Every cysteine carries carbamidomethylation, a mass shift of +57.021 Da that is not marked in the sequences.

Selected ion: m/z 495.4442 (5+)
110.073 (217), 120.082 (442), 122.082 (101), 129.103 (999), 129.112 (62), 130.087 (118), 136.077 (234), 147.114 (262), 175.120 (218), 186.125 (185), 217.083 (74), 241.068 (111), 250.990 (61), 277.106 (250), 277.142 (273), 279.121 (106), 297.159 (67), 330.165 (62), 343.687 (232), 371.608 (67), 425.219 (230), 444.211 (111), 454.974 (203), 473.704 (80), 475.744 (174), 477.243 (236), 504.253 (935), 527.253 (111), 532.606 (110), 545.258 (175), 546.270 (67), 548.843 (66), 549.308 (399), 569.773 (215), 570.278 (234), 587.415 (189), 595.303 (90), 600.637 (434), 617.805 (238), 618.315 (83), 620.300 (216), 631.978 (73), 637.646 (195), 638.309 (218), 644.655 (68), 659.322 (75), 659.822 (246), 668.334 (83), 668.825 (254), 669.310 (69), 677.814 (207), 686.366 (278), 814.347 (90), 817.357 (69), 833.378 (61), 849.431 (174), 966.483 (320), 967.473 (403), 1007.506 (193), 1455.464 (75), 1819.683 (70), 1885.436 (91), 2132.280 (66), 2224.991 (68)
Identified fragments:
147.114 y1 +K
549.308 y5
686.366 y6 +H
343.687 y6++
849.431 y7 +Y
425.219 y7++
475.744 y8++ +T
1007.506 y9 +G
504.253 y9++
569.773 y10++ +M
620.300 y11++ +T
677.814 y12++ +D
532.606 y14+++ +KI
600.637 y16+++ +GF
186.125 b2 +GK
444.211 b4 +EE
545.258 b5 +T
617.805 b11++
668.334 b12++ +T
129.103 y1-H2O
130.087 y1-NH3
669.310 y12-NH3++
297.159 b3-H2O
527.253 b5-H2O
659.322 b12-H2O++
659.822 b12-NH3++
217.083 int. DT
330.165 int. IDT
110.073 imm H
120.082 imm F
136.077 imm Y
570.278 y10++ iso1
Proposed peptide: GKEETEGFKIDTMGTYHGMTLK
Chance of being right: 99%
Could also be: none
PTMs: none; Formula: C107H169N27O36S2; Monoisotopic mass: 2472.1665 Da; Backbone bonds with an ion: 14 of 21; Taxon: Homo sapiens; Precursor neutral mass: 2472.185 Da; Residues the ladder does not order: G1-K2, G7-F8, K9-I10, G18-L21

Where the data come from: This sample is of Homo sapiens origin. Protein digestion was performed with trypsin. Fragmentation type: HCD.